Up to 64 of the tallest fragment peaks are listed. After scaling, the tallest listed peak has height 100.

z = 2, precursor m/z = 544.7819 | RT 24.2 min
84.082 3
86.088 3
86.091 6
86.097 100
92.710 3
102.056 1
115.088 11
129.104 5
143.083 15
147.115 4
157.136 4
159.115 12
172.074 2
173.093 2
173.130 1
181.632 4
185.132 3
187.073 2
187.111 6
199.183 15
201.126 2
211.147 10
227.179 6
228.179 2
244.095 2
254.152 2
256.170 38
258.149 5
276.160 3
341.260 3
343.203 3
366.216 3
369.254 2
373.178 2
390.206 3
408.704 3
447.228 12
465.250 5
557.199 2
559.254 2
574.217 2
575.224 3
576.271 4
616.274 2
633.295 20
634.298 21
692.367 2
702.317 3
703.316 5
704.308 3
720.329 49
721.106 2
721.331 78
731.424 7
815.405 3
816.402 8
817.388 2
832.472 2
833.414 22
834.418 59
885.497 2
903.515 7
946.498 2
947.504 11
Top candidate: AAILSGEGNEK
ID confidence: 0.99
Molecular formula: C45H77N13O18; Theoretical neutral mass: 1087.5510 Da; Precursor mass error: -1.6 ppm; Matched intensity: 56%; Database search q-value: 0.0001
Assigned peaks:
  147.115 y1
  276.160 y2
  390.206 y3
  447.228 y4
  576.271 y5
  633.295 y6
  720.329 y7
  833.414 y8
  946.498 y9
  143.083 b2
  256.170 b3
  369.254 b4
  129.104 y1-18
  258.149 y2-18
  373.178 y3-17
  616.274 y6-17
  702.317 y7-18
  815.405 y8-18
  115.088 a2
  341.260 a4
  157.136 internal AI-28
  172.074 internal GN
  173.130 internal LS-28
  185.132 internal AI
  187.073 internal GE
  199.183 internal IL-28
  201.126 internal LS
  227.179 internal IL
  244.095 internal NE
  84.082 imm(K-17)
  86.097 imm(L/I)
  102.056 imm(E)

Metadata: The sample was taken from Arabidopsis thaliana. Sample conditions: genotype: DCS1 overexpression (YFP tag); treatment: immunoprecipitation bait DCS1 (YFP tag). Proteolytic enzyme: trypsin. MS2 spectra: HCD, acquired on Orbitrap Fusion.